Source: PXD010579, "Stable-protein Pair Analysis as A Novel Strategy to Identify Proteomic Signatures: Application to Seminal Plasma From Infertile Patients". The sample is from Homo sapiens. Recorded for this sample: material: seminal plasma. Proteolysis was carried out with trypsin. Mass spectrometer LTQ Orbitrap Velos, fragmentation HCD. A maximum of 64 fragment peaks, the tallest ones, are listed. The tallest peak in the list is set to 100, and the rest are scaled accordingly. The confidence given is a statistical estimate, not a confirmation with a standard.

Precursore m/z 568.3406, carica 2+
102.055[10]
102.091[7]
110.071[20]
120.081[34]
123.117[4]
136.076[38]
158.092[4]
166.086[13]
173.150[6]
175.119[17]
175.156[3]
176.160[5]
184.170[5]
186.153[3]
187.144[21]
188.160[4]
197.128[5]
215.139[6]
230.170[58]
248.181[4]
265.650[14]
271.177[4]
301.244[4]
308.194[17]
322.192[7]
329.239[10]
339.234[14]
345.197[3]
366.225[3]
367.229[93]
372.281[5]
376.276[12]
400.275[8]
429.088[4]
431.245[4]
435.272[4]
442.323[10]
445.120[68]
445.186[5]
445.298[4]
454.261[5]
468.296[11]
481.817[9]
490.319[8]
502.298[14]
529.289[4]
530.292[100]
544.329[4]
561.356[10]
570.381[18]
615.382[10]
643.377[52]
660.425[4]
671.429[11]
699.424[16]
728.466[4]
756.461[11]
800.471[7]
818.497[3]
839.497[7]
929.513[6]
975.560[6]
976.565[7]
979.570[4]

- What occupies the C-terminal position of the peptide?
  Phenylalanine, i.e. F.

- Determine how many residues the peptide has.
  A total of 7 residues.

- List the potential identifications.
  [+229.1629]-HYLLTLF
Est. probability: 0.95
Other possibilities: n/a

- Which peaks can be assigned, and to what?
  y1 = 166.086, b1 = 367.229, b2 = 530.292, b3 = 643.377, b4 = 756.461, b5-H2O = 839.497, a1 = 339.234, a2 = 502.298, a3 = 615.382, a4 = 728.466, int LT-CO = 187.144, int LT-H2O = 197.128, int LT = 215.139, immonium H = 110.071, immonium F = 120.081, immonium Y = 136.076, tag ion = 230.170

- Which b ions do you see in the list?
  b1, b2, b3 and b4.

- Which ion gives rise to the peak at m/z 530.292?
  The peak at m/z 530.292 is assigned to b2, which represents the first 2 residues (HY), charge 1+.

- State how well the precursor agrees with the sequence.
  Since the calculated m/z is 568.3393, the error works out to +2.3 ppm.